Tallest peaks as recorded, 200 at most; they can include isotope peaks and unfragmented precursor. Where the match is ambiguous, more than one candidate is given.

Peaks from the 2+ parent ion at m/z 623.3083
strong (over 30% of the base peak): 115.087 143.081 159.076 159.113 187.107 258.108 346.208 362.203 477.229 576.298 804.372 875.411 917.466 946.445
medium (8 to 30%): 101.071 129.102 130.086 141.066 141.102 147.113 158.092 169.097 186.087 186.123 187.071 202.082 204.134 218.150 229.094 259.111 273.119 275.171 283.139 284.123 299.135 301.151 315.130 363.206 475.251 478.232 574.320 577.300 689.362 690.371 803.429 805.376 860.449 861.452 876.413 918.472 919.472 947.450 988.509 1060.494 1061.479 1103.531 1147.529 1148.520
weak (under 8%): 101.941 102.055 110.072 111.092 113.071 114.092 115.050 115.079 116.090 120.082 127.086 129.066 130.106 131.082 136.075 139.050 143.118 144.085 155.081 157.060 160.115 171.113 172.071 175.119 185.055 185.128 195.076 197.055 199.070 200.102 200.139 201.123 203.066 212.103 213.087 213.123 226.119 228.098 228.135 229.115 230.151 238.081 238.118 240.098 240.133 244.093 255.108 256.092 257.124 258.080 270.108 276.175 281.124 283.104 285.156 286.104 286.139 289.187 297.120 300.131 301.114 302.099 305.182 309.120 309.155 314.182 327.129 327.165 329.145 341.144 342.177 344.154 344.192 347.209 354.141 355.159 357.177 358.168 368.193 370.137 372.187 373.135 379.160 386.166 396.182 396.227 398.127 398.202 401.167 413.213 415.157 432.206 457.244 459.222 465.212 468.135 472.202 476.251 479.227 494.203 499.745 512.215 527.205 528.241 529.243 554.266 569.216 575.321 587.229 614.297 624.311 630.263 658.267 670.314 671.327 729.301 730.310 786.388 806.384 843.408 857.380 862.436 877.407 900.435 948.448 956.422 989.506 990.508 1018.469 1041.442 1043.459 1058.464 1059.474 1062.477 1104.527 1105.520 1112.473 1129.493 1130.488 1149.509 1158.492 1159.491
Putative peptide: AADAGGNLVDSAK[+57.0215]
Confidence: very low
Neutral mass: 1244.602 Da
Interpreted peaks: [(204.134, "y1"), (275.171, "y2"), (362.203, "y3"), (477.229, "y4"), (576.298, "y5"), (803.429, "y7"), (860.449, "y8"), (917.466, "y9"), (988.509, "y10"), (1103.531, "y11"), (143.081, "b2"), (258.108, "b3"), (329.145, "b4"), (386.166, "b5"), (670.314, "b8"), (186.123, "y1-18"), (187.107, "y1-17"), (344.192, "y3-18"), (459.222, "y4-18"), (900.435, "y9-17"), (240.098, "b3-18"), (115.087, "a2"), (301.151, "a4"), (614.297, "prec-18^2"), (186.087, "internal AGG"), (229.094, "internal GGN"), (244.093, "internal DAG"), (285.156, "internal GNL"), (300.131, "internal AGGN"), (301.114, "internal DAGG"), (315.130, "internal ADAG"), (342.177, "internal GGNL"), (116.090, "a2 M+1"), (144.085, "b2 M+1"), (259.111, "b3 M+1"), (276.175, "y2 M+1"), (363.206, "y3 M+1"), (478.232, "y4 M+1"), (577.300, "y5 M+1"), (861.452, "y8 M+1"), (918.472, "y9 M+1"), (919.472, "y9 M+2"), (989.506, "y10 M+1"), (990.508, "y10 M+2"), (1104.527, "y11 M+1")]

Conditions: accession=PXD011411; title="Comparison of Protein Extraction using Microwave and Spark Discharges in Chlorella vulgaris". The sample was sourced from Chlorella vulgaris. The study compares protein extraction from the green alga Chlorella vulgaris by classical microwave treatment and by a self-developed spark discharge (plasma), and looks at protein modifications to judge which method is gentler. Proteins were recovered from the supernatant and the pellet, processed either directly after treatment or after 2 h incubation on ice. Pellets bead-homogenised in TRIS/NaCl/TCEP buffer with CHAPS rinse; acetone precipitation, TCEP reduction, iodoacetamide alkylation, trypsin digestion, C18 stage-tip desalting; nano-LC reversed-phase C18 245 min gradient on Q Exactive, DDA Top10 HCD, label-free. Experimental condition: material: whole cells; treatment: spark discharge; extract: pellet; time: directly processed. Digestion: trypsin. Run on Q Exactive, fragmented with HCD.